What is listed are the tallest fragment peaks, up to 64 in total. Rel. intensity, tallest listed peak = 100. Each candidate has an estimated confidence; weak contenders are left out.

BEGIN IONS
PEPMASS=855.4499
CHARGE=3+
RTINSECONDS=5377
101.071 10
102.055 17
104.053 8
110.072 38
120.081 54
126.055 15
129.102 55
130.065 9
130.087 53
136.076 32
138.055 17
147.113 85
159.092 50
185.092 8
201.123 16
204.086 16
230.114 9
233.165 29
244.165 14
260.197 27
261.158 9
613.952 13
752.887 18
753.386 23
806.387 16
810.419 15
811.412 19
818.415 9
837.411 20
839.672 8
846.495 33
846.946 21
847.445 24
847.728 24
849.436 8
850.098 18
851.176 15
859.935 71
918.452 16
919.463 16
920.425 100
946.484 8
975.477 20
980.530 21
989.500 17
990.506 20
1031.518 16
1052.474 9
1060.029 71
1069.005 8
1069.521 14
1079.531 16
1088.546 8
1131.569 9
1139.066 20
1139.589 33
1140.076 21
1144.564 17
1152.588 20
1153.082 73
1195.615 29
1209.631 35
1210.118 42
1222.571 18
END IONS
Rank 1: LFGAAEVQRFNRDVDETIGWIK [0.90]
Modifications: none; Theoretical neutral mass: 2563.3183 Da; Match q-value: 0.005; Protein's organism: Mus musculus; Neutral mass: 2563.328 Da; Residues whose order the peaks leave open: L1-F2, G3-A4, A5-D13, V14-D15, E16-I18
Fragment annotation: 147.113: y1, 260.197: y2, 1088.546: y18++, 1152.588: y20++, 261.158: b2, 752.887: b13++, 859.935: b15++, 1031.518: b18++, 1060.029: b19++, 1153.082: b20++, 129.102: y1-H2O, 130.087: y1-NH3, 1144.564: b20-NH3++, 233.165: a2, 849.436: parent-H2O+++, 101.071: Q immonium, 102.055: E immonium, 120.081: F immonium, 159.092: W immonium, 753.386: b13++ iso1

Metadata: organism=Mus musculus. The sample: strain: C57BL/10J; extract: SDS lysate, MED FASP LysC and trypsin digest. Digestion enzyme: trypsin. Data were collected with HCD fragmentation on Q Exactive HF.